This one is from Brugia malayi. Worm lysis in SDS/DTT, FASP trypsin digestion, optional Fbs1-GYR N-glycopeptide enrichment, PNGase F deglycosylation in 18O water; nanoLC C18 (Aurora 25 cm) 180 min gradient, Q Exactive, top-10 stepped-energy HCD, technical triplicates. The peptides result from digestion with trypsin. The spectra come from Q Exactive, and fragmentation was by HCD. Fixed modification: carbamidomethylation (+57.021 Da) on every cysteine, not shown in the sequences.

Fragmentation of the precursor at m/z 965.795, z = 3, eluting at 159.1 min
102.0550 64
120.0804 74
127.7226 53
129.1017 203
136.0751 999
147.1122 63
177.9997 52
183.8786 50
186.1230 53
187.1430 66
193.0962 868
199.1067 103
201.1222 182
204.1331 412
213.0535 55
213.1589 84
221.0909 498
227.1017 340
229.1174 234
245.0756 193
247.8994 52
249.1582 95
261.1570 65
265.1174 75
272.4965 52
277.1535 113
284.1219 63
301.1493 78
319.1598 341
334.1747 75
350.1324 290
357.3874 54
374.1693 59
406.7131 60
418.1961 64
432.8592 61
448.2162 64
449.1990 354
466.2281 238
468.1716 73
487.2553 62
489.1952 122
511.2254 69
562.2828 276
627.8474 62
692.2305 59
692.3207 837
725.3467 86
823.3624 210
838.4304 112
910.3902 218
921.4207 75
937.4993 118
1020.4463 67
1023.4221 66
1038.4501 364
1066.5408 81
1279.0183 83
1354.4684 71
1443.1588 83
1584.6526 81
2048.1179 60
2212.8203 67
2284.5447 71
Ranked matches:
#1 GYEVLYLVEAVDEYTIQSMPEFDGK: confident
Calculated mass: 2894.3572 Da
Intensity explained: 83%
Bonds covered: 16 of 24
Observed mass: 2894.363 Da
Annotation:
147.1122 y1
204.1331 y2
319.1598 y3
466.2281 y4
692.3207 y6
823.3624 y7
910.3902 y8
1038.4501 y9
221.0909 b2
350.1324 b3
449.1990 b4
562.2828 b5
725.3467 b6
838.4304 b7
937.4993 b8
1066.5408 b9
129.1017 y1-18
186.1230 y2-18
301.1493 y3-18
448.2162 y4-18
1020.4463 y9-18
193.0962 a2
199.1067 internal PE-28
201.1222 internal EV-28
213.1589 internal VL
227.1017 internal PE
229.1174 internal EV
245.0756 internal DE
249.1582 internal LY-28
265.1174 internal YT
277.1535 internal LY
374.1693 internal PEF
489.1952 internal PEFD
102.0550 immonium E
120.0804 immonium F
136.0751 immonium Y